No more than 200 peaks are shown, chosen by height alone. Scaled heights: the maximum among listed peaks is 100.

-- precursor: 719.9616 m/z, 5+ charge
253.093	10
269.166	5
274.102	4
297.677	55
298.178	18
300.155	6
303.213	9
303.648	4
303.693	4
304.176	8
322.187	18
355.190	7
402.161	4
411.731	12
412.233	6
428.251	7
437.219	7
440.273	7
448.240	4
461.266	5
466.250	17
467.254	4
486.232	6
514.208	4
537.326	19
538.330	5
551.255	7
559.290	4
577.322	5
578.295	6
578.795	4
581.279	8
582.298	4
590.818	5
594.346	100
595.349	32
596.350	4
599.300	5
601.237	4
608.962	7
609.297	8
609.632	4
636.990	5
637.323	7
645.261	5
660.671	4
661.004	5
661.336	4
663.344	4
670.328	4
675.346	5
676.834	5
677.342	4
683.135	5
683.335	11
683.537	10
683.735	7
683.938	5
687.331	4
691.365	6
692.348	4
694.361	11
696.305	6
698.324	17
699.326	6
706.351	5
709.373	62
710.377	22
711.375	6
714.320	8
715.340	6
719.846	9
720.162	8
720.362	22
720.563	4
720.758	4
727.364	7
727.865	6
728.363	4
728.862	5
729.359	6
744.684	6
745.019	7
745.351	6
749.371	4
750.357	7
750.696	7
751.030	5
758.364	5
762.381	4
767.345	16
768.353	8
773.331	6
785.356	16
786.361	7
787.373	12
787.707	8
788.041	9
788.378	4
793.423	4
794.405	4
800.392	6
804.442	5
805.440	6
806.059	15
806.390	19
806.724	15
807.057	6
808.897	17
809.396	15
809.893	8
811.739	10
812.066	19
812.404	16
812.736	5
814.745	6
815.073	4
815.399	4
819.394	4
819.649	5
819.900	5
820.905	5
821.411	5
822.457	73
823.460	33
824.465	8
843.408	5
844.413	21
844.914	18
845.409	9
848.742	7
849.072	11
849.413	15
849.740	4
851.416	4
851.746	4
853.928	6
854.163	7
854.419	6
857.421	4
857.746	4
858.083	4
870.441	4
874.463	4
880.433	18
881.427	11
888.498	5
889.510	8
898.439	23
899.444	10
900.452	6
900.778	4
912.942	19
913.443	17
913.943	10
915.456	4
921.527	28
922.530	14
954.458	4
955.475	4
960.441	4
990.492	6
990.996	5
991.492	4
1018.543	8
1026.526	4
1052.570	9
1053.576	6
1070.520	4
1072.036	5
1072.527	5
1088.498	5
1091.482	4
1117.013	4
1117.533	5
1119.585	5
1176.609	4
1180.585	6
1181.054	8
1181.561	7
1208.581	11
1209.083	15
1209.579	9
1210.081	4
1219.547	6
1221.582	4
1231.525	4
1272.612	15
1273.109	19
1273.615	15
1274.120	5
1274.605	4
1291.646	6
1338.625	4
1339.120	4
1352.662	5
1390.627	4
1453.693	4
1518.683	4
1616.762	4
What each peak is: y2 at 303.213, y3 at 440.273, y4 at 537.326, y4²⁺ at 269.166, y5 at 594.346, y5²⁺ at 297.677, y6 at 709.373, y6²⁺ at 355.190, y7 at 822.457, y7²⁺ at 411.731, y8 at 921.527, y8²⁺ at 461.266, y9 at 1052.570, y10²⁺ at 590.818, y12 at 1352.662, y12²⁺ at 676.834, y13²⁺ at 727.364, y14²⁺ at 808.897, y15²⁺ at 844.413, y16²⁺ at 912.942, y16³⁺ at 608.962, y19²⁺ at 1070.520, y23³⁺ at 857.421, y30⁵⁺ at 683.135, b3 at 322.187, b4 at 437.219, b5 at 551.255, b6 at 698.324, b7 at 785.356, b8 at 898.439, b9 at 1026.526, b10²⁺ at 578.295, b12²⁺ at 663.344, b17³⁺ at 636.990, b18²⁺ at 990.492, b18³⁺ at 660.671, b19²⁺ at 1072.036, b22²⁺ at 1208.581, b22³⁺ at 806.059, b23²⁺ at 1272.612, b23³⁺ at 848.742, y5-NH3 at 577.322, y6-H2O at 691.365, y6-NH3 at 692.348, y7-H2O at 804.442, y7-NH3 at 805.440, y10-NH3²⁺ at 582.298, b3-H2O at 304.176, b7-H2O at 767.345, b8-H2O at 880.433, b15-H2O²⁺ at 820.905, a6 at 670.328, a8 at 870.441, int(HD) at 253.093, int(TGD) at 274.102, int(EGL) at 300.155, int(TGDQ) at 402.161, int(IKEG) at 428.251, int(GPHR) at 448.240, y5²⁺ M+1 at 298.178, y7²⁺ M+1 at 412.233, y4 M+1 at 538.330, b10²⁺ M+1 at 578.795, y5 M+1 at 595.349, y5 M+2 at 596.350, y16³⁺ M+1 at 609.297, y16³⁺ M+2 at 609.632, b17³⁺ M+1 at 637.323, b18³⁺ M+1 at 661.004, b18³⁺ M+2 at 661.336, y30⁵⁺ M+1 at 683.335, y30⁵⁺ M+2 at 683.537, y30⁵⁺ M+3 at 683.735, b6 M+1 at 699.326, y6 M+1 at 710.377, y6 M+2 at 711.375, y13²⁺ M+1 at 727.865, y13²⁺ M+2 at 728.363, y13²⁺ M+3 at 728.862, b7-H2O M+1 at 768.353, b7 M+1 at 786.361, b22³⁺ M+1 at 806.390, b22³⁺ M+2 at 806.724, b22³⁺ M+3 at 807.057, y14²⁺ M+1 at 809.396, y14²⁺ M+2 at 809.893, b15-H2O²⁺ M+1 at 821.411, y7 M+1 at 823.460, y7 M+2 at 824.465, y15²⁺ M+1 at 844.914, y15²⁺ M+2 at 845.409, b23³⁺ M+1 at 849.072, b23³⁺ M+2 at 849.413, b23³⁺ M+3 at 849.740, b8 M+1 at 899.444, b8 M+2 at 900.452, y16²⁺ M+1 at 913.443, y16²⁺ M+2 at 913.943, y8 M+1 at 922.530, b18²⁺ M+1 at 990.996, b18²⁺ M+2 at 991.492, y9 M+1 at 1053.576, b22²⁺ M+1 at 1209.083, b22²⁺ M+2 at 1209.579, b22²⁺ M+3 at 1210.081, b23²⁺ M+1 at 1273.109, b23²⁺ M+2 at 1273.615, b23²⁺ M+3 at 1274.120
Rank 1: ALHDNFSIKEGLMTTIHAYTGDQMVLDGPHRK 0.99
Mods: none | Chemical formula: C157H247N45O48S2 | Precursor error: +0.1 ppm | From protein: Glyceraldehyde-3-phosphate dehydrogenase (gapC, Q8DVV3) | Organism: Streptococcus mutans | Measured neutral mass: 3594.772 Da | Order taken from the database: A1-L2, G11-L12, T14-I16, G21-D22, R31-K32

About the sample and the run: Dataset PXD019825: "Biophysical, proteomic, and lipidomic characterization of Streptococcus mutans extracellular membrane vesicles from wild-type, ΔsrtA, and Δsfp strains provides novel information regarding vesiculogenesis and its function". Material from Streptococcus mutans serotype C was analysed. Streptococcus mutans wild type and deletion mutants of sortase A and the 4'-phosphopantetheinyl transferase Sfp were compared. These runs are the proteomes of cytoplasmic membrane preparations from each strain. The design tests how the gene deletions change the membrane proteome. The sample: material: cytoplasmic membrane; medium: Terleckyj defined medium; genotype: wild type. The proteins were cleaved with trypsin. The mass spectrometer was Q Exactive HF.